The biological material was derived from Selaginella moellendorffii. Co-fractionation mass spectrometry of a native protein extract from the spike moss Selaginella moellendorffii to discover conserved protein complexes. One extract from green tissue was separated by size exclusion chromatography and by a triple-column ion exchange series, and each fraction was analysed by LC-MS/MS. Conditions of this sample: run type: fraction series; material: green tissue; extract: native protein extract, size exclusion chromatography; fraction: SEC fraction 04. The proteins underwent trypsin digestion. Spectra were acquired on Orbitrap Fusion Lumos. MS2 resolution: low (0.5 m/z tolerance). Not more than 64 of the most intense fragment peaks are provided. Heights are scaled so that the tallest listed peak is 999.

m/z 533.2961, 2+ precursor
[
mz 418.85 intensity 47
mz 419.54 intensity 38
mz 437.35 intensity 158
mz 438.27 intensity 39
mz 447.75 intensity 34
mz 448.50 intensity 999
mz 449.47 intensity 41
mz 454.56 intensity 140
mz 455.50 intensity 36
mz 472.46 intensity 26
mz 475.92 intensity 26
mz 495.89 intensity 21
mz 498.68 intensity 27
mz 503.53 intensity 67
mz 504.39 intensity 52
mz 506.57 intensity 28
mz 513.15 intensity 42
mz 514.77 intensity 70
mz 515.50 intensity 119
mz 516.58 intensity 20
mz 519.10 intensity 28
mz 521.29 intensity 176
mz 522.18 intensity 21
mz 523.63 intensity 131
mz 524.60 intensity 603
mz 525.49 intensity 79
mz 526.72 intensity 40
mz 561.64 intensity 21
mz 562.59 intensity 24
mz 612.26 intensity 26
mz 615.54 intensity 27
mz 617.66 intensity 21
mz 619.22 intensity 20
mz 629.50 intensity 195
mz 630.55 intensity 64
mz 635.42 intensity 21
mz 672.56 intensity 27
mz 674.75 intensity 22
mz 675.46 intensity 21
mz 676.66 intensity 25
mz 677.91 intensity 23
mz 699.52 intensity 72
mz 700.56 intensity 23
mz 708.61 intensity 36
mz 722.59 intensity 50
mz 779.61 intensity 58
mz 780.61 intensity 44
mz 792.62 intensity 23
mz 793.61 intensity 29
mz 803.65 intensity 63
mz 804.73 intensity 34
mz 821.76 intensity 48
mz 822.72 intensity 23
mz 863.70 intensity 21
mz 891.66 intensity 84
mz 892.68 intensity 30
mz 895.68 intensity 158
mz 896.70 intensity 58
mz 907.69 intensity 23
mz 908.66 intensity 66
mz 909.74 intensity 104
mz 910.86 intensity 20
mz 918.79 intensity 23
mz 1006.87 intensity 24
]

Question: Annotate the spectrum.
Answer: 437.35 is y3 | 438.27 is y3+i | 524.60 is precursor-H2O²⁺ | 629.50 is b5 | 630.55 is b5+i | 699.52 is y5 | 700.56 is y5+i | 792.62 is b6 | 891.66 is b7 | 909.74 is y7 | 910.86 is y7+i

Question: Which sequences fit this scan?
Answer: RPLFDYVR (95%)

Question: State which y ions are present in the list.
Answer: y3, y5 and y7.